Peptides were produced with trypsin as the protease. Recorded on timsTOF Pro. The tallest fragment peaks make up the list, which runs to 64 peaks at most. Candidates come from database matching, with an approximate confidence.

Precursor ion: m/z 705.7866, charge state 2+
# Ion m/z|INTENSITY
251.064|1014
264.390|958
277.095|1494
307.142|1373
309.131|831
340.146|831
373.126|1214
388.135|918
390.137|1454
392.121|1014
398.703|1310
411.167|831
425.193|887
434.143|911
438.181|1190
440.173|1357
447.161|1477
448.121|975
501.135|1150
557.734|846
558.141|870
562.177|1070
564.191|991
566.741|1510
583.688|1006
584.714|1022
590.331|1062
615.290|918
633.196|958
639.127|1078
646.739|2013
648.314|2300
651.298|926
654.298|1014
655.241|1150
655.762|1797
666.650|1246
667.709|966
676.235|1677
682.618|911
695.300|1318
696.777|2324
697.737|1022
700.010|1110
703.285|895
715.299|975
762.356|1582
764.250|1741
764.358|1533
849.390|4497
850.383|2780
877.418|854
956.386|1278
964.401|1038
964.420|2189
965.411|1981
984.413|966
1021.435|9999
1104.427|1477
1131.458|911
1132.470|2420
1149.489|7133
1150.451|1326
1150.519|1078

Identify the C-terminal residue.
Lysine (K)

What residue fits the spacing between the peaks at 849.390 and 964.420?
They sit 115.030 apart, and that matches aspartate (D) (residue mass 115.027).

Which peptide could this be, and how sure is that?
- TC[+57.0215]QGDSGGPLMC[+57.0215]K (near certain)

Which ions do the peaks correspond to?
307.142: y(2)+ +C[+57.0215]K
438.181: y(3)+ +M
648.314: y(5)+ +PL
762.356: y(7)+ +GG
849.390: y(8)+ +S
425.193: y(8)++
964.420: y(9)+ +D
1021.435: y(10)+ +G
1149.489: y(11)+ +Q
390.137: b(3)+ +TC[+57.0215]Q
447.161: b(4)+ +G
562.177: b(5)+ +D
1104.427: b(11)+
1132.470: y(11)-NH3+
566.741: y(11)-NH3++
646.739: y(12)-NH3++
956.386: b(10)-NH3+
696.777: prec-H2O++

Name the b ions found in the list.
b3, b4, b5 and b11.

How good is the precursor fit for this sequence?
The computed m/z is 705.7942; the error is therefore -10.7 ppm.

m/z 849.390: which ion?
Ion y(8)+ is the peak at m/z 849.390: the last 8 residues (SGGPLMCK), charge 1+.

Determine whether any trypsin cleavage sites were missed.
The peptide contains none.